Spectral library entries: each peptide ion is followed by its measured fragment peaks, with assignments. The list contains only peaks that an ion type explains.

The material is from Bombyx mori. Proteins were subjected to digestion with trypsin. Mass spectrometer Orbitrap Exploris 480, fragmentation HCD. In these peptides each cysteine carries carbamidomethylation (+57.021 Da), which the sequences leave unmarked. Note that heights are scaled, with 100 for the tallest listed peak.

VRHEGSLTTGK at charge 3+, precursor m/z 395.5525
129.103 ... 100.00 [y1-H2O]
130.087 ... 64.91 [y1-NH3]
147.114 ... 74.41 [y1]
187.109 ... 12.03 [y2-NH3]
204.136 ... 15.03 [y2]
239.151 ... 4.66 [b2-NH3]
256.178 ... 6.71 [b2]
290.157 ... 13.61 [b5^2]
305.184 ... 8.70 [y3]
324.667 ... 5.15 [b6-H2O^2]
393.234 ... 12.93 [b3]
406.232 ... 12.64 [y4]
648.327 ... 5.79 [b6-H2O]
666.338 ... 10.52 [b6]
Reliability: very strong

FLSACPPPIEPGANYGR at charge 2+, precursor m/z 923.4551
159.078 ... 3.44 [SA internal]
167.119 ... 2.62 [PP-CO internal]
175.121 ... 6.87 [y1]
183.150 ... 3.13 [PI-CO internal]
195.114 ... 5.06 [PP internal]
201.125 ... 2.91 [LS internal]
211.146 ... 2.79 [PI internal]
232.076 ... 2.79 [AC internal]
233.166 ... 14.06 [a2]
261.161 ... 16.10 [b2]
301.097 ... 2.21 [SAC-H2O internal]
319.110 ... 7.97 [SAC internal]
330.184 ... 9.51 [b3-H2O]
340.192 ... 3.01 [PIE internal]
348.195 ... 9.19 [b3]
401.221 ... 8.33 [b4-H2O]
405.254 ... 3.57 [PPPI internal]
419.234 ... 3.97 [b4]
437.246 ... 4.00 [PPIE internal]
537.277 ... 5.36 [y10^2]
551.273 ... 2.95 [a5]
561.252 ... 2.42 [b5-H2O]
579.259 ... 3.05 [b5]
585.803 ... 45.09 [y11^2]
634.330 ... 44.04 [y12^2]
717.333 ... 2.11 [y7-NH3]
734.363 ... 40.75 [y7]
863.408 ... 8.80 [y8]
976.495 ... 2.59 [y9]
1073.545 ... 28.25 [y10]
1153.567 ... 3.52 [y11-NH3]
1170.599 ... 40.43 [y11]
1250.630 ... 5.44 [y12-NH3]
1267.652 ... 100.00 [y12]
1427.687 ... 11.02 [y13]
1498.735 ... 3.17 [y14]
1585.763 ... 4.16 [y15]
Reliability: very strong